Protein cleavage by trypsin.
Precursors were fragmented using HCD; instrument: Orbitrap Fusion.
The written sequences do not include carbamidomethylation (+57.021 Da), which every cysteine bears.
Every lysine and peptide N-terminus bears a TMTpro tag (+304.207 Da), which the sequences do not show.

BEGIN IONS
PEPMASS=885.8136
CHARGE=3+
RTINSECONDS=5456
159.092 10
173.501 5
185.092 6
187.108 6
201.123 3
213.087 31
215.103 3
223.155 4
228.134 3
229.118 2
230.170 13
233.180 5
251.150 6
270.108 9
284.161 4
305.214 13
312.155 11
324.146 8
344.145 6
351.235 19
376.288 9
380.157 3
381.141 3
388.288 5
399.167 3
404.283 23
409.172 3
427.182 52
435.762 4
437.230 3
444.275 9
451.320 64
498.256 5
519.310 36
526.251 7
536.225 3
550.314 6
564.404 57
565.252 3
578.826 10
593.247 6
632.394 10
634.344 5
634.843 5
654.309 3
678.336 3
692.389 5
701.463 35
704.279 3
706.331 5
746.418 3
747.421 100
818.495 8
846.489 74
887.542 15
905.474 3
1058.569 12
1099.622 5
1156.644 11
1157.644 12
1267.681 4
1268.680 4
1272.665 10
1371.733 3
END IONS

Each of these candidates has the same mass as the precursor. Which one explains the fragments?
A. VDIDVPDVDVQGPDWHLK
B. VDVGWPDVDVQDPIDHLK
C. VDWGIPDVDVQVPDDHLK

Candidate A, VDIDVPDVDVQGPDWHLK.

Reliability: secure, 99%
Peak assignments:
451.320 y1
564.404 y2
701.463 y3
351.235 y3^2
887.542 y4
444.275 y4^2
1099.622 y6
550.314 y6^2
1156.644 y7
578.826 y7^2
692.389 y9^2
905.474 y13^2
404.283 b1
519.310 b2
632.394 b3
747.421 b4
846.489 b5
1058.569 b7
1157.644 b8
1272.665 b9
1371.733 b10
435.762 y4-NH3^2
1267.681 y8-NH3
634.344 y8-NH3^2
376.288 a1
818.495 a5
185.092 int PD-CO
187.108 int DV-CO
201.123 int DI-CO
213.087 int PD
215.103 int DV
223.155 int HL-CO
228.134 int VQ
229.118 int DI
251.150 int HL
270.108 int GPD
312.155 int DVP
324.146 int WH
344.145 int DID
399.167 int PDW
427.182 int DVPD
437.230 int WHL
526.251 int PDVDV
536.225 int PDWH
654.309 int PDVDVQ
159.092 W immonium
305.214 intact tag
634.843 y8-NH3^2+i
1268.680 y8-NH3+i